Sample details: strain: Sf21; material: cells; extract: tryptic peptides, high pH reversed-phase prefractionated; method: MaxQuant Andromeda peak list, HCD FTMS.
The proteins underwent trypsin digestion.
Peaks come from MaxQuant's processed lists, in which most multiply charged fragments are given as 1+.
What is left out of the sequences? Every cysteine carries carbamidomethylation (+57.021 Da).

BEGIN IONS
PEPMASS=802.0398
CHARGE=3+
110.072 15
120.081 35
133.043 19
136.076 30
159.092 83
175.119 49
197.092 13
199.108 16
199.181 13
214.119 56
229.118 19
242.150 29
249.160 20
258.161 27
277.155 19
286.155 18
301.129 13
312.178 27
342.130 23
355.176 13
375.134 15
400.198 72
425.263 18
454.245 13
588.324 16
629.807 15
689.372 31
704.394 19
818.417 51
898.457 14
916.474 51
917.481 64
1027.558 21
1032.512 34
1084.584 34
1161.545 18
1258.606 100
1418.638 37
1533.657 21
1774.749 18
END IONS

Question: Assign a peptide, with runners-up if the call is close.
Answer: VNWVIQMDCPEDVETYIHR - 99%

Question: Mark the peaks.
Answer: 175.119 = y1, 312.178 = y2, 425.263 = y3, 588.324 = y4, 689.372 = y5, 818.417 = y6, 917.481 = y7, 1032.512 = y8, 1161.545 = y9, 1258.606 = y10, 629.807 = y10++, 1418.638 = y11, 1533.657 = y12, 214.119 = b2, 400.198 = b3, 286.155 = y4-NH3++, 1774.749 = y14-H2O, 197.092 = b2-NH3, 229.118 = internal VE, 242.150 = internal IQ, 249.160 = internal YI-CO, 277.155 = internal YI, 301.129 = internal NW, 342.130 = internal PED, 375.134 = internal QMD, 110.072 = Imm-H, 133.043 = Imm-C(cam), 136.076 = Imm-Y, 159.092 = Imm-W

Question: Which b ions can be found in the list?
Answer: b2 and b3.

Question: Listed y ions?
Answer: y1, y2, y3, y4, y5, y6, y7, y8, y9, y10, y11 and y12.